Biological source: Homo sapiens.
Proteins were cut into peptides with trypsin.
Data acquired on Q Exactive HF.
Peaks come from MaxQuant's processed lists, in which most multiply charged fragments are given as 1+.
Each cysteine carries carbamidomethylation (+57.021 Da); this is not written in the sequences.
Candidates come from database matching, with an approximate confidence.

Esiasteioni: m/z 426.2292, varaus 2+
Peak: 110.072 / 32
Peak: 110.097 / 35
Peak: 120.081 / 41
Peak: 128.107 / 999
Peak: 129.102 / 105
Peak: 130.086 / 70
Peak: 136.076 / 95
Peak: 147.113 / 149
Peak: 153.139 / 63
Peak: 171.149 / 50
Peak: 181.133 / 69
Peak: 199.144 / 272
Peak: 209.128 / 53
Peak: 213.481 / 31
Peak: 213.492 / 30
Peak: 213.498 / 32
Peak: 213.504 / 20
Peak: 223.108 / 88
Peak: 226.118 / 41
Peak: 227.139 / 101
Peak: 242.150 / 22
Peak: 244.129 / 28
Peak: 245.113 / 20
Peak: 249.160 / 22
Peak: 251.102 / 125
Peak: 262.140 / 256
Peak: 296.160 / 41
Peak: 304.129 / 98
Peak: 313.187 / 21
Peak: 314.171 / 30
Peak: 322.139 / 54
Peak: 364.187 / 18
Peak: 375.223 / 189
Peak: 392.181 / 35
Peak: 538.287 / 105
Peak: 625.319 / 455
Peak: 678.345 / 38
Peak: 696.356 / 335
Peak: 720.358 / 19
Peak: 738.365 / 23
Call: LP[Oxidation]SYLDK, 0.85 or none of these, 0.15
Calculated mass: 850.4436 Da
Mass error: +0.2 ppm
Backbone bonds with an ion: 6 of 6
Assigned peaks:
625.319  y(5)
199.144  a(2)
262.140  y(2)
375.223  y(3)
147.113  y(1)
251.102  int. SY
538.287  y(4)
129.102  y(1)-H2O
227.139  b(2)
136.076  immonium Y
223.108  int. SY-CO
130.086  y(1)-NH3
209.128  b(2)-H2O
296.160  b(3)-H2O
392.181  int. YLD
314.171  b(3)
244.129  y(2)-H2O
738.365  y(6)
245.113  y(2)-NH3
720.358  y(6)-H2O
364.187  int. SYL